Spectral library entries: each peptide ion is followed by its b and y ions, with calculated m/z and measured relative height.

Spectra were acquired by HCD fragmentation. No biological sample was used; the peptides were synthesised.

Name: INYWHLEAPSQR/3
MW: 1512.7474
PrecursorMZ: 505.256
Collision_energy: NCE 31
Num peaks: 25
152.092 1 y2²⁺
175.119 52 y1
228.134 39 b2
244.135 30 y4²⁺
303.178 2 y2
344.175 4 y6²⁺
390.210 20 y3
414.214 3 b6²⁺
469.246 100 y8²⁺
478.735 1 b7²⁺
487.262 92 y4
558.299 51 y5
562.286 42 y9²⁺
562.780 18 b9²⁺
577.277 2 b4
643.817 16 y10²⁺
670.325 8 b11²⁺
687.342 91 y6
700.839 61 y11²⁺
714.336 9 b5
800.426 80 y7
937.485 54 y8
1123.564 7 y9
1124.552 6 b9
1286.628 1 y10

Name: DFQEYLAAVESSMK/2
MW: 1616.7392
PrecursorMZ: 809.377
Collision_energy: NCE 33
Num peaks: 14
147.113 60 y1
263.103 51 b2
278.153 21 y2
365.185 19 y3
391.161 47 b3
452.217 70 y4
520.204 55 b4
581.260 60 y5
680.328 42 y6
751.365 57 y7
822.403 100 y8
935.487 42 y9
1098.550 33 y10
1227.593 15 y11

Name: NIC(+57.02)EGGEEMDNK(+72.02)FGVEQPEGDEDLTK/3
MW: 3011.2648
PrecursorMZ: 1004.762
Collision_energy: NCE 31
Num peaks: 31
147.113 10 y1
228.134 9 b2
248.160 4 y2
303.161 2 y5²⁺
361.245 1 y3
389.185 10 y7²⁺
476.271 3 y4
502.233 19 y9²⁺
517.208 2 b4
566.262 2 y10²⁺
574.229 3 b5
605.314 7 y5
630.783 1 y11²⁺
708.828 1 y13²⁺
720.341 1 y6
760.293 1 b7
777.362 5 y7
782.362 1 y14²⁺
827.330 1 b14²⁺
882.420 2 y15²⁺
906.405 2 y8
996.955 1 y17²⁺
1003.458 57 y9
1053.941 2 b18²⁺
1131.516 4 y10
1204.486 100 b21²⁺
1220.029 1 y21²⁺
1260.559 14 y11
1359.627 2 y12
1416.649 5 y13
1563.717 2 y14

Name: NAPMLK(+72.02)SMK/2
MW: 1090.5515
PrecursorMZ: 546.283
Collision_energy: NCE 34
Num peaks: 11
147.113 21 y1
186.087 25 b2
278.153 5 y2
283.140 6 b3
365.185 16 y3
453.743 92 y7²⁺
565.301 28 y4
678.385 57 y5
809.426 54 y6
906.479 100 y7
977.516 2 y8

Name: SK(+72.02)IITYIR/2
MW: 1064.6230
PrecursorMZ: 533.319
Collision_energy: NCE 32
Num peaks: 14
175.119 14 y1
288.155 91 b2
288.203 6 y2
389.745 1 y6²⁺
401.239 23 b3
446.263 1 b7²⁺
451.266 9 y3
489.803 3 y7²⁺
514.324 1 b4
552.314 32 y4
615.371 1 b5
665.398 69 y5
778.482 100 y6
978.598 1 y7

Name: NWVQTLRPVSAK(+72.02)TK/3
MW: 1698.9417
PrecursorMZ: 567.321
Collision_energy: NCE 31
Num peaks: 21
147.113 43 y1
248.160 15 y2
301.130 38 b2
303.676 1 y5²⁺
400.198 13 b3
448.277 7 y3
479.788 6 y8²⁺
536.330 20 y9²⁺
586.854 31 y10²⁺
591.325 1 b10²⁺
606.346 4 y5
629.304 1 b5
650.883 75 y11²⁺
700.417 100 y12²⁺
777.425 1 b13²⁺
793.457 6 y13²⁺
802.467 9 y7
958.568 1 y8
1172.700 1 y10
1300.758 1 y11
1399.827 1 y12

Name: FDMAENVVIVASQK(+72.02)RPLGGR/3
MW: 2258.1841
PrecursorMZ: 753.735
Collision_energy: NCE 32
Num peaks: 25
175.119 7 y1
232.140 1 y2
263.103 48 b2
289.162 2 y3
394.143 15 b3
465.180 4 b4
499.299 11 y5
535.807 3 y9²⁺
571.325 20 y10²⁺
594.223 3 b5
620.860 19 y11²⁺
677.402 28 y12²⁺
708.266 1 b6
726.936 100 y13²⁺
776.470 23 y14²⁺
807.334 3 b7
833.492 49 y15²⁺
898.013 54 y16²⁺
933.531 59 y17²⁺
999.052 35 y18²⁺
1056.565 18 y19²⁺
1070.607 1 y9
1118.555 1 b10
1141.644 1 y10
1604.799 1 b14

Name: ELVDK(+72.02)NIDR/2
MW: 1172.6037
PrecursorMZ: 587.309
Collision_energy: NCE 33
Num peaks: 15
175.119 57 y1
243.134 29 b2
290.146 38 y2
329.176 10 b5²⁺
359.198 3 y5²⁺
403.230 13 y3
416.712 3 y6²⁺
466.246 4 y7²⁺
500.253 4 b8²⁺
517.273 40 y4
717.389 45 y5
771.388 1 b6
832.416 100 y6
931.484 68 y7
1044.568 2 y8